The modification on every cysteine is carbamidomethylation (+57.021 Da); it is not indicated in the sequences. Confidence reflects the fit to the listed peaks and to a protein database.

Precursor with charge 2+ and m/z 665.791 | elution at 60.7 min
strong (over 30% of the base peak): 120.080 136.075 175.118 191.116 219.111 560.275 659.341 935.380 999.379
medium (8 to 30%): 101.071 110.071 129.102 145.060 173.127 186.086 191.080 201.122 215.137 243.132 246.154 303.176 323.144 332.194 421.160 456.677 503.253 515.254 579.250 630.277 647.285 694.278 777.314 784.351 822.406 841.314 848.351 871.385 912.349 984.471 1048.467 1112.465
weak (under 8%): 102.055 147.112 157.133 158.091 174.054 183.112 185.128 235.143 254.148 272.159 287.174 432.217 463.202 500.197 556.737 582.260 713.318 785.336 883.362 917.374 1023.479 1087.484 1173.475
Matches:
- FALSAM[Oxidation]DM[Oxidation]EQR (0.99)
PTMs: oxidation on M6 and oxidation on M8
Elemental formula: C54H87N15O20S2
Intensity explained: 60%
Bond coverage: 9 of 10
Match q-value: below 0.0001
Species: Mus musculus
Observed mass: 1329.567 Da
Interpreted peaks:
101.071	imm. Q
102.055	imm. E
120.080	imm. F
157.133	int(AL-CO)
158.091	y1-NH3+
173.127	int(LS-CO)
175.118	y1+
183.112	int(LS-H2O)
185.128	int(AL)
191.116	a2+
201.122	int(LS)
219.111	b2+
254.148	int(ALS-H2O)
272.159	int(ALS)
303.176	y2+
332.194	b3+
421.160	y6++
432.217	y3+
456.677	y7++
500.197	y8++
515.254	y4-CH4SO+
556.737	y9++
579.250	y4+
630.277	y5-CH4SO+
694.278	y5+
777.314	y6-CH4SO+
841.314	y6+
848.351	y7-CH4SO+
912.349	y7+
935.380	y8-CH4SO+
999.379	y8+
1048.467	y9-CH4SO+
1112.465	y9+

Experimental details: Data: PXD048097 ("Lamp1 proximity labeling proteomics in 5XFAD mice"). Sample from Mus musculus. Protease for the digest: trypsin. How were the spectra acquired? On Q Exactive, using HCD.